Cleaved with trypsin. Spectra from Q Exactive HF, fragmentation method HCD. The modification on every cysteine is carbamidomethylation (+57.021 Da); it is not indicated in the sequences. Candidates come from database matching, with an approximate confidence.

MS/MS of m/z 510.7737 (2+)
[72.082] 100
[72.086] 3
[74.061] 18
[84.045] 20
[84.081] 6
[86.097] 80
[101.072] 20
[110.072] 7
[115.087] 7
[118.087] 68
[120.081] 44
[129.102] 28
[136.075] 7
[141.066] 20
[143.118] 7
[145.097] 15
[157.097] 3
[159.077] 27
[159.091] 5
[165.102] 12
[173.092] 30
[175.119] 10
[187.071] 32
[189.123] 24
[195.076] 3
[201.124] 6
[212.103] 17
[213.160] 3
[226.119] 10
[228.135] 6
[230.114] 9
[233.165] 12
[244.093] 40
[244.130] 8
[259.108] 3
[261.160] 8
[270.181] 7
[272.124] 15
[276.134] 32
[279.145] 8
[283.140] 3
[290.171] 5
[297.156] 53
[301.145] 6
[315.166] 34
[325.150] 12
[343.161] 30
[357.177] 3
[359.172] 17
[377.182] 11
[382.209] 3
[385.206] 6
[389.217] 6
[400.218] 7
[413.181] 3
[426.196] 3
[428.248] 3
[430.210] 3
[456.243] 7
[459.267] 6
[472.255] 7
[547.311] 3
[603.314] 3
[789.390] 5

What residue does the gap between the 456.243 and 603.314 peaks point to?
Difference 147.071, in line with phenylalanine (F) (residue mass 147.068).

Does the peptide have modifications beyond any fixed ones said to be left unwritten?
No.

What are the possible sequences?
#1 ADGVIFQTAV, probability 99%

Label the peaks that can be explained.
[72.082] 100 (Imm-V)
[72.086] 3 (unassigned)
[74.061] 18 (Imm-T)
[84.045] 20 (Imm-Q-NH3)
[84.081] 6 (unassigned)
[86.097] 80 (Imm-L/I)
[101.072] 20 (Imm-Q)
[110.072] 7 (unassigned)
[115.087] 7 (unassigned)
[118.087] 68 (y1+)
[120.081] 44 (Imm-F)
[129.102] 28 (int. GV-CO)
[136.075] 7 (unassigned)
[141.066] 20 (unassigned)
[143.118] 7 (unassigned)
[145.097] 15 (int. TA-CO)
[157.097] 3 (int. GV)
[159.077] 27 (a2+)
[159.091] 5 (unassigned)
[165.102] 12 (unassigned)
[173.092] 30 (int. TA)
[175.119] 10 (unassigned)
[187.071] 32 (b2+)
[189.123] 24 (y2+)
[195.076] 3 (unassigned)
[201.124] 6 (unassigned)
[212.103] 17 (int. QT-H2O)
[213.160] 3 (int. VI)
[226.119] 10 (unassigned)
[228.135] 6 (unassigned)
[230.114] 9 (int. QT)
[233.165] 12 (int. IF-CO)
[244.093] 40 (b3+)
[244.130] 8 (unassigned)
[259.108] 3 (unassigned)
[261.160] 8 (int. IF)
[270.181] 7 (int. GVI)
[272.124] 15 (int. DGV)
[276.134] 32 (int. FQ)
[279.145] 8 (unassigned)
[283.140] 3 (unassigned)
[290.171] 5 (y3+)
[297.156] 53 (unassigned)
[301.145] 6 (unassigned)
[315.166] 34 (a4+)
[325.150] 12 (b4-H2O+)
[343.161] 30 (b4+)
[357.177] 3 (unassigned)
[359.172] 17 (int. FQT-H2O)
[377.182] 11 (int. FQT)
[382.209] 3 (unassigned)
[385.206] 6 (int. DGVI)
[389.217] 6 (int. IFQ)
[400.218] 7 (y4-H2O+)
[413.181] 3 (unassigned)
[426.196] 3 (unassigned)
[428.248] 3 (a5+)
[430.210] 3 (unassigned)
[456.243] 7 (b5+)
[459.267] 6 (unassigned)
[472.255] 7 (unassigned)
[547.311] 3 (unassigned)
[603.314] 3 (b6+)
[789.390] 5 (unassigned)